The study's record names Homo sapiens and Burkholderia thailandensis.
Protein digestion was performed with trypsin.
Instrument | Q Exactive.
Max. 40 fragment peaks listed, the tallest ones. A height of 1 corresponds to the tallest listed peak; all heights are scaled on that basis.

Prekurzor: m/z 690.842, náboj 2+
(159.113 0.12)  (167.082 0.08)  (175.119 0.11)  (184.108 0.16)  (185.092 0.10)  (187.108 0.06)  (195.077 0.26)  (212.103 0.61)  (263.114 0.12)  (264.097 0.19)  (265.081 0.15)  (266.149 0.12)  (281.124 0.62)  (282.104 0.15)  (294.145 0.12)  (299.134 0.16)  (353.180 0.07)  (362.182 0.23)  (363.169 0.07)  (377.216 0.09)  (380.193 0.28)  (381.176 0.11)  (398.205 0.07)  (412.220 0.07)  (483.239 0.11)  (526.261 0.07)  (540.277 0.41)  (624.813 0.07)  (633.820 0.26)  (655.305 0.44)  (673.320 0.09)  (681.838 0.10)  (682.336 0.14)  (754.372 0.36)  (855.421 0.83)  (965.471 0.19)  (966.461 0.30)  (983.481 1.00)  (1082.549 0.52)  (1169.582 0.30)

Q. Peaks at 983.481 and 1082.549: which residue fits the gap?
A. The gap comes to 99.068. The residue that fits is valine (V), residue mass 99.068.

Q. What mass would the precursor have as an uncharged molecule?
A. Using (m/z − 1.00728) × 2, the mass is 1379.669 Da.

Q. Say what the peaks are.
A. y1 at 175.119 | y3 at 377.216 | y4 at 540.277 | y5 at 655.305 | y6 at 754.372 | y7 at 855.421 | y8 at 983.481 | y9 at 1082.549 | y10 at 1169.582 | y11(2+) at 633.820 | b2 at 212.103 | b3 at 299.134 | b4 at 398.205 | b5 at 526.261 | y8-H2O at 965.471 | y8-NH3 at 966.461 | y8-H2O(2+) at 483.239 | y11-H2O(2+) at 624.813 | b2-NH3 at 195.077 | b3-H2O at 281.124 | b4-H2O at 380.193 | b4-NH3 at 381.176 | a2 at 184.108 | p-H2O(2+) at 681.838 | internal SV-CO at 159.113 | internal PS-H2O at 167.082 | internal PS at 185.092 | internal SV at 187.108 | internal PSVQ at 412.220 | p-H2O(2+) isotope at 682.336

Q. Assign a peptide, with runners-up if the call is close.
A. NPSVQTVDYTTR
Confidence: confident

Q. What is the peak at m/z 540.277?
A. That peak, m/z 540.277, is y4: the last 4 residues (YTTR), charge 1+.